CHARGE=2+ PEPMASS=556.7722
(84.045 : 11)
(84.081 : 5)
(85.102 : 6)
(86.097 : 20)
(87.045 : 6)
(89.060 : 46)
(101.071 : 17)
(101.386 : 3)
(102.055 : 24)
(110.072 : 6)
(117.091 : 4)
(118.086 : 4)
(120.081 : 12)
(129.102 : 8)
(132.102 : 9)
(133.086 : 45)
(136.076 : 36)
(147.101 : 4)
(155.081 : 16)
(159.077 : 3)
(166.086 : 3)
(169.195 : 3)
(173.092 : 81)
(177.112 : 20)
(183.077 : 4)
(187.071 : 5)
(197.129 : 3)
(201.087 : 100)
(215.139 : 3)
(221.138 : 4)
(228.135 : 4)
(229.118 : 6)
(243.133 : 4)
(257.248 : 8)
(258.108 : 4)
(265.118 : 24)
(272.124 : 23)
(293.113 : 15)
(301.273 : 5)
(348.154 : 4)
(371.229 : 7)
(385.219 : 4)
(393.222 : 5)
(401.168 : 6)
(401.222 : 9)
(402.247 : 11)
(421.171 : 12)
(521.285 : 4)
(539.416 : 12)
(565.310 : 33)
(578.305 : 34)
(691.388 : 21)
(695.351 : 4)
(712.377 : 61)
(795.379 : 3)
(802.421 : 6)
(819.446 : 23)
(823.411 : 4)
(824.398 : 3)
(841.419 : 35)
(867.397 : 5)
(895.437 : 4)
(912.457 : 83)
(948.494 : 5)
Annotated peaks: 84.045 is imm(E-H2O) | 101.071 is imm(Q) | 102.055 is imm(E) | 118.086 is y1 | 120.081 is imm(F) | 136.076 is imm(Y) | 173.092 is a2 | 183.077 is b2-H2O | 201.087 is b2 | 228.135 is y2-H2O | 229.118 is y2-NH3 | 272.124 is b3 | 348.154 is int(AEF) | 385.219 is y3-NH3 | 401.168 is b4 | 402.247 is y3 | 565.310 is y4 | 695.351 is y5-NH3 | 712.377 is y5 | 823.411 is y6-H2O | 824.398 is y6-NH3 | 841.419 is y6 | 867.397 is b7 | 895.437 is y7-NH3 | 912.457 is y7
Rank 1: AEAEFYRQV (prob. 0.99)
PTMs: none
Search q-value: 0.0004
Taxon: Homo sapiens
Order not fixed by the main ion series: A1-E2

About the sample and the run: Organism(s): Homo sapiens. The sample: strain: HMy2.C1R transfected with HLA-B*40:02; material: B lymphoblastoid cells; extract: HLA class I-bound peptides (W6/32 immunoaffinity, acid elution). Was there a digestion step? No, the peptides were measured without protease treatment. Peptides were fragmented with HCD and the spectra were recorded on Q Exactive.